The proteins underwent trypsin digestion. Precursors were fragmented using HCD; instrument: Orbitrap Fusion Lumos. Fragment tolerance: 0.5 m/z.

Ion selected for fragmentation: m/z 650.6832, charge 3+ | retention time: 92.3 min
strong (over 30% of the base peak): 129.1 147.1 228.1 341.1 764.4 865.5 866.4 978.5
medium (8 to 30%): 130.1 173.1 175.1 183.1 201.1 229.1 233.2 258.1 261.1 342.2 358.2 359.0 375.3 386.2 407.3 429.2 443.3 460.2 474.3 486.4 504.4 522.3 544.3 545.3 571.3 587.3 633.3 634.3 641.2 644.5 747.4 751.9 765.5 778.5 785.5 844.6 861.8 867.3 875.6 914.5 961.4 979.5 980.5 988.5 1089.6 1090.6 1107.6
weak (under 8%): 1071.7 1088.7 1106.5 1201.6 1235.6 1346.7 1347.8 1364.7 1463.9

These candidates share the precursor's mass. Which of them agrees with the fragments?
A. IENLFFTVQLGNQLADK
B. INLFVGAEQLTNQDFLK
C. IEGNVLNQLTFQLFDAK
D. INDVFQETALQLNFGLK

B (INLFVGAEQLTNQDFLK). Ion matches (b and y): 3 for A, 15 for B, 1 for C and 4 for D.

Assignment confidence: 0.99
Interpreted peaks:
147.1  y1
407.3  y3
522.3  y4
764.4  y6
865.5  y7
978.5  y8
1106.5  y9
1235.6  y10
861.8  y15^2
228.1  b2
341.1  b3
587.3  b5
844.6  b8
129.1  y1-H2O
633.3  y5-NH3
747.4  y6-NH3
1088.7  y9-H2O
1089.6  y9-NH3
1346.7  y12-NH3
765.5  y6 M+1
979.5  y8 M+1
1347.8  y12-NH3 M+1